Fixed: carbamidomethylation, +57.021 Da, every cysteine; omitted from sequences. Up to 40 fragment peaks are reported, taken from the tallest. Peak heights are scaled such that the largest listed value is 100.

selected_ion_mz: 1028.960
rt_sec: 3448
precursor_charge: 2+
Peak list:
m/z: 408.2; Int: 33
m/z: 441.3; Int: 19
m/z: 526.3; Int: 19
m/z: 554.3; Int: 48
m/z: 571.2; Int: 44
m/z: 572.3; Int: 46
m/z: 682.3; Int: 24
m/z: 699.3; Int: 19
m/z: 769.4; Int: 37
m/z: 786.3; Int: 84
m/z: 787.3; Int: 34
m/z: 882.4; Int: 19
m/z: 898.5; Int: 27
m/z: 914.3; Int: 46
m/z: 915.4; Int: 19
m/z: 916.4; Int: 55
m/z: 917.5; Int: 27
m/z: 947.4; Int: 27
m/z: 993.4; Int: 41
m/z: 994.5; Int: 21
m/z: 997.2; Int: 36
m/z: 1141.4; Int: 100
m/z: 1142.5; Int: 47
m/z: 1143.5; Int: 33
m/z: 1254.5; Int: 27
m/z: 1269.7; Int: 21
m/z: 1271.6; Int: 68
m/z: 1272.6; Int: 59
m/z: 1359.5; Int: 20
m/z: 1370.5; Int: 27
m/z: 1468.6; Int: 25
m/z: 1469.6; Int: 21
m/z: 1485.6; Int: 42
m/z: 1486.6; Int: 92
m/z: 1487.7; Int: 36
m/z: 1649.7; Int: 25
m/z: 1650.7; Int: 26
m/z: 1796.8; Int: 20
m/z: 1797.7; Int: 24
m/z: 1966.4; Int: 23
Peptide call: ELTDIS[Formyl]TQLNQSQYM[Oxidation]NQ (confidence 0.80); else ELTDIST[Formyl]QLNQSQYM[Oxidation]NQ (confidence 0.10)
Too few site-determining ions to place the modification firmly.
Protein match: RNA helicase (TCDM_04204, V5B1V6) | Protein's organism: Trypanosoma cruzi
What each peak is under the best match:
y3 408.2
y4 571.2
y5 699.3
y6 786.3
y7 914.3
y9 1141.4
y10 1269.7
y11 1370.5
y12 1485.6
b5 572.3
b8 916.4
b11 1271.6
b13 1486.6
b14 1649.7
b15 1796.8
b4-H2O 441.3
b5-H2O 554.3
b8-H2O 898.5
b11-NH3 1254.5
b13-H2O or y12-NH3 1468.6
y6 13C 787.3
y7 13C 915.4
b8 13C 917.5
y9 13C 1142.5
b11 13C 1272.6
b13 13C 1487.7
b14 13C 1650.7
b15 13C 1797.7

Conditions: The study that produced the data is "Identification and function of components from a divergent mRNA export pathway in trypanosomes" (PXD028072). This sample is of Trypanosoma cruzi Dm28c origin. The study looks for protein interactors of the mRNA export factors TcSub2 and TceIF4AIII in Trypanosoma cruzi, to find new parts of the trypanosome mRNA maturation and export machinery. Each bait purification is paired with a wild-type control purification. Conditions of this sample: strain: Dm28c; treatment: pull-down bait TcSub2. Peptides were generated by digestion with trypsin. Instrument: LTQ Orbitrap XL ETD. Low-resolution MS/MS; allow 0.5 m/z on fragment masses.